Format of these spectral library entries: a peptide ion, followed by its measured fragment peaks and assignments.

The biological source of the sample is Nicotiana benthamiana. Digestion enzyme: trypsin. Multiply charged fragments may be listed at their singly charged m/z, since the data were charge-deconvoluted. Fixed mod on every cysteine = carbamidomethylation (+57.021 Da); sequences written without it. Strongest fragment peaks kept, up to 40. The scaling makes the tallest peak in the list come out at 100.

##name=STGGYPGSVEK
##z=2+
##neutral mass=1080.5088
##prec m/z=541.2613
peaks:
- 110.072:8%
- 116.071:26%
- 129.102:16% y1-H2O
- 136.076:43% imm(Y)
- 143.082:36%
- 147.113:13% y1
- 161.092:40% a2
- 171.076:17% b2-H2O
- 175.119:19%
- 183.076:12%
- 189.087:30% b2
- 200.103:18%
- 213.421:19%
- 213.430:9%
- 213.436:9%
- 213.441:8%
- 228.098:10% b3-H2O
- 235.075:9%
- 235.144:17%
- 303.130:7% b4
- 438.198:9%
- 451.267:21%
- 550.334:11%
- 551.337:12%
- 598.319:7% y6-H2O
- 616.330:100% y6
- 646.304:10%
- 660.367:10%
- 687.394:7%
- 688.397:16%
- 759.433:11%
- 779.393:7% y7
- 818.389:14%
- 836.416:10% y8
- 846.465:14%
- 882.420:15%
- 893.436:67% y9
- 933.498:8%
- 1016.535:16%
- 1080.531:8%
ID confidence: confident